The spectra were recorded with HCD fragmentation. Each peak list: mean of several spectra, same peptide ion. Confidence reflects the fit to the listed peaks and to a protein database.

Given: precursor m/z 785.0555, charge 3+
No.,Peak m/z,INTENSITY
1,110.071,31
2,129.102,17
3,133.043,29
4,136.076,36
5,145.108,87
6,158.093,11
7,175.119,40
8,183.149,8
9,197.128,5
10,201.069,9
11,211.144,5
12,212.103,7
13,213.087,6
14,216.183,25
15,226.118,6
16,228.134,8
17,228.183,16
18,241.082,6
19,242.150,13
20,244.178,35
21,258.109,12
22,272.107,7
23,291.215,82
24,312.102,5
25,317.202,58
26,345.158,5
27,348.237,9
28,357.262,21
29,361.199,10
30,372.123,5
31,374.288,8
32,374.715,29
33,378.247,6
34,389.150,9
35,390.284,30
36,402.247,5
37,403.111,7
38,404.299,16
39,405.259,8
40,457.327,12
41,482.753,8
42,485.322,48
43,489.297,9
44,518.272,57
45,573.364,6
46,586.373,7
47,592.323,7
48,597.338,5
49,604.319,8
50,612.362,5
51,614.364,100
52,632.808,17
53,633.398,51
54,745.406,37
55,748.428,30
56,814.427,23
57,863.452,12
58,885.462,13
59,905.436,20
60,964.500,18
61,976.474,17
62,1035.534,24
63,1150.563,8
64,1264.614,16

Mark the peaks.
- y1, 175.119
- y2, 361.199
- y3, 633.398
- y3 2+, 317.202
- y4, 748.428
- y4 2+, 374.715
- y5, 863.452
- y6, 964.500
- y6 2+, 482.753
- y7, 1035.534
- y7 2+, 518.272
- y8, 1150.563
- y9, 1264.614
- y9 2+, 632.808
- b1, 244.178
- b2, 357.262
- b3, 485.322
- b4, 614.364
- b5, 745.406
- b6, 905.436
- b7, 976.474
- y1-NH3, 158.093
- b4-NH3, 597.338
- a1, 216.183
- a3, 457.327
- a4, 586.373
- internal-IN, 228.134
- internal-LQ, 242.150
- internal-QE, 258.109
- internal-C(cam)AI, 345.158
- internal-QEM, 389.150
- imm. C(cam), 133.043
- intact tag, 145.108

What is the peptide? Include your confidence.
1) (itraq4)-VLQEMC(cam)AINDATDDK(itraq4)WR, very high